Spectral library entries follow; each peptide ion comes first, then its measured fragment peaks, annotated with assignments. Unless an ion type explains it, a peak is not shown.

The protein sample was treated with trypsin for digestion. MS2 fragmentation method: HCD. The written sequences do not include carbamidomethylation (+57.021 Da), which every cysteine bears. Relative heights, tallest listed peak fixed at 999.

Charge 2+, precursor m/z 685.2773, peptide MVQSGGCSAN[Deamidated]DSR
175.118	124	y1
203.121	684	a2
231.116	285	b2
262.151	999	y2
359.173	342	b3
377.177	301	y3
492.205	285	y4
561.217	137	y11-H2O++
570.222	527	y11++
650.271	229	y6
867.323	217	y8
924.349	353	y9
1011.382	564	y10
1122.405	256	y11-NH3
1139.437	326	y11
Conf.: near certain